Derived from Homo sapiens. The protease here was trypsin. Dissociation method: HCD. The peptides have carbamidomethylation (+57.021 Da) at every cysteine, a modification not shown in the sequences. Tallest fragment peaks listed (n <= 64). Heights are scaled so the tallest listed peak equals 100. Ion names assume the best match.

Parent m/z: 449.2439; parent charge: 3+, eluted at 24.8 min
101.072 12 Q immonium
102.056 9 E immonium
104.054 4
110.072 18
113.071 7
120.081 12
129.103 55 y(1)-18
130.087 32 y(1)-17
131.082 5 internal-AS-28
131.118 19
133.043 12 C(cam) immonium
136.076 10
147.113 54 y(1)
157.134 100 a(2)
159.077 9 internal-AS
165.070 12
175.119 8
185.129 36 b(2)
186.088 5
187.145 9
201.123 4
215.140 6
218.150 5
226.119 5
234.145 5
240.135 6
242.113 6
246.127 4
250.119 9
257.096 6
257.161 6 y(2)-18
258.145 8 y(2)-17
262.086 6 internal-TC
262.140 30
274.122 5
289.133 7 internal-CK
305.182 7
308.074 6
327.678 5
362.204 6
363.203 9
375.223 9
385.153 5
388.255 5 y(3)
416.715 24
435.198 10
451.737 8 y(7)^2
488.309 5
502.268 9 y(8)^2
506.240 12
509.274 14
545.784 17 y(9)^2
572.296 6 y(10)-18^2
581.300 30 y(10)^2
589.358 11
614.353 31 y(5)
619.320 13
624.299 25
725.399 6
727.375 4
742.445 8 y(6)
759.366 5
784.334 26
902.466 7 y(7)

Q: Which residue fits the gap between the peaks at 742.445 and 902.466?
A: The spacing of 160.021 matches cysteine (C) with carbamidomethylation, whose residue mass is 160.031.

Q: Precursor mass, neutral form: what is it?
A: It comes to 1344.710 Da, via (m/z − 1.00728) × 3.

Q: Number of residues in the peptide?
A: Length: 12 residues.

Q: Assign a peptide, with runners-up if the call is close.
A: ALASTCKPELQK
Confidence: 0.99
Next best: none in contention

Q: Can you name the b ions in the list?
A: b2.

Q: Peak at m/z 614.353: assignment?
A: The peak at m/z 614.353 is assigned to y(5), which represents the last 5 residues (PELQK), charge 1+.

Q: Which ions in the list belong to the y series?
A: y1, y3, y5, y6, y7, y8, y9 and y10.

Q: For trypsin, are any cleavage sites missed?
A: The peptide contains none.